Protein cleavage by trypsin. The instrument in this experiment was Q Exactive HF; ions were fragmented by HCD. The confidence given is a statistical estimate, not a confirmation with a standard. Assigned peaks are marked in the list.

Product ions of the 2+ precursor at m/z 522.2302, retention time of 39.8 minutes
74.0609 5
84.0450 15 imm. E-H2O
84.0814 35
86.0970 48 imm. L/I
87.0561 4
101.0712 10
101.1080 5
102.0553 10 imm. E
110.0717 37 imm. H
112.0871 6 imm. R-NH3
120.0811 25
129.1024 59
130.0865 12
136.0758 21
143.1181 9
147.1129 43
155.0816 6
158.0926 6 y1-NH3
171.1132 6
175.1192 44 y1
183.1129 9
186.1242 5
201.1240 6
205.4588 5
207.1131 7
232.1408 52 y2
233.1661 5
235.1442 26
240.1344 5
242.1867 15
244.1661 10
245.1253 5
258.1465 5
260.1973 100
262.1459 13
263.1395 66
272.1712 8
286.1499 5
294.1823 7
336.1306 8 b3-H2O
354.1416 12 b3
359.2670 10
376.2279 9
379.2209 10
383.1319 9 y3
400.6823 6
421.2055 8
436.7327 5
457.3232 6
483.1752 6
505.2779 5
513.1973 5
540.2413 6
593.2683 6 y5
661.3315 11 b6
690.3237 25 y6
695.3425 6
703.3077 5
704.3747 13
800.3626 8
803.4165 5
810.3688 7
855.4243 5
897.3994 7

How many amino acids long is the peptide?
9 residues.

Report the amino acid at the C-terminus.
R (arginine).

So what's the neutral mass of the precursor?
First m/z − 1.00728, then × 2: 1042.446 Da.

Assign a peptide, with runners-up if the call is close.
SEHPPLC(triox)GR
Estimated probability: 90%
Close rivals: nothing close

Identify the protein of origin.
Splicing factor 3B subunit 3 (SF3B3, Q15393), residues 1150 to 1158.